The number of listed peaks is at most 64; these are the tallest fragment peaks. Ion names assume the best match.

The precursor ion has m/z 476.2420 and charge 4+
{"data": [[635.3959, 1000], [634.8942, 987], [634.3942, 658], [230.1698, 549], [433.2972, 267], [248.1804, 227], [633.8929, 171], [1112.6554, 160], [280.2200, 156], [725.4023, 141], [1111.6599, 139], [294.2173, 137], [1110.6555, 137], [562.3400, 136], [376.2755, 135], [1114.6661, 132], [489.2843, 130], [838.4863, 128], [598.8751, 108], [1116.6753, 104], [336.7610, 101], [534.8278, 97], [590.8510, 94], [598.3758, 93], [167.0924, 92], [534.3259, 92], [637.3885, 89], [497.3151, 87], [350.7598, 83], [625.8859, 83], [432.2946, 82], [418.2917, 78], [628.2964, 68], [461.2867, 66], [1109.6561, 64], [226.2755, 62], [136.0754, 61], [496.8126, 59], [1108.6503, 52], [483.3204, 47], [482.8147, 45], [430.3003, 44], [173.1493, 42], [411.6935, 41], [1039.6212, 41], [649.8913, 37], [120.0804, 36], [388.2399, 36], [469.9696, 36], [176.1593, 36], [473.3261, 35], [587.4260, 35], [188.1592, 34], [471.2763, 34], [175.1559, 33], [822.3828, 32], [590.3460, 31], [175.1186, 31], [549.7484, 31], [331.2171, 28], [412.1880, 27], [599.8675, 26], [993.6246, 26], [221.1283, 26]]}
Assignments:
- whole tag, 230.17
- b3, 489.28
- y5, 628.30
- a3, 461.29
- y6++, 411.69
- imm F, 120.08
- b2, 388.24
- b3-H2O, 471.28
- y6, 822.38
- y1, 175.12
- y8++, 549.75
- b1, 331.22
Proposed sequence: [TMT6plex]-TGTITTFEH[Carbamidomethyl]AHNMR
Assignment confidence: tentative
Measured neutral mass: 1900.939 Da

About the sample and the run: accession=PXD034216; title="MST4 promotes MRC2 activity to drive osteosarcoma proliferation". The material is from Homo sapiens. Sample conditions: strain: SaOS-2; material: osteosarcoma cells; tmt mix: MST4 overexpression and empty vector control, three replicates each. Digested with trypsin. Spectra were recorded on Orbitrap Fusion using HCD fragmentation.